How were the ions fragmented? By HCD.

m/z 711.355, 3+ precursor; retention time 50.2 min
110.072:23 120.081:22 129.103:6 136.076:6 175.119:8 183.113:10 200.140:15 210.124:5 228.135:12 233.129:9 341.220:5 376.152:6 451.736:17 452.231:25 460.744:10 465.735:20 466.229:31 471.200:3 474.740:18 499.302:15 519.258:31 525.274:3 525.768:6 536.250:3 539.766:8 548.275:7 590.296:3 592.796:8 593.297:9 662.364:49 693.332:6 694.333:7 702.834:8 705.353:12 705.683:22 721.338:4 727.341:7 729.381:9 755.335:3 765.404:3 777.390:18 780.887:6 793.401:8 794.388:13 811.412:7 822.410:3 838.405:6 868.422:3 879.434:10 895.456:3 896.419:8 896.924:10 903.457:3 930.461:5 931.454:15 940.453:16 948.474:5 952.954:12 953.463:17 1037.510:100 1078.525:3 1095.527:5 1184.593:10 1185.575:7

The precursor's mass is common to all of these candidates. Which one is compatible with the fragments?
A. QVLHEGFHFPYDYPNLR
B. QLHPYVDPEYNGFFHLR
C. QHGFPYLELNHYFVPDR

The answer is A, QVLHEGFHFPYDYPNLR.

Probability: 99%
Matched peaks: 110.072 is imm(H); 120.081 is imm(F); 136.076 is imm(Y); 175.119 is y1; 200.140 is a2; 210.124 is b2-H2O; 228.135 is b2; 341.220 is b3; 376.152 is internal PYD; 465.735 is b8-H2O++; 466.229 is b8-NH3++; 471.200 is internal HEGF; 474.740 is b8++; 499.302 is y4; 519.258 is y8++; 539.766 is b9-NH3++; 548.275 is b9++; 590.296 is b5-NH3; 592.796 is y9++; 593.297 is y9++ isotope; 662.364 is y5; 705.353 is precursor-H2O+++; 705.683 is precursor-NH3+++; 777.390 is y6; 793.401 is b7-H2O; 794.388 is b7-NH3; 811.412 is b7; 896.419 is y14++; 896.924 is y14++ isotope; 930.461 is b8-H2O; 931.454 is b8-NH3; 940.453 is y7; 948.474 is b8; 952.954 is y15++; 953.463 is y15++ isotope; 1037.510 is y8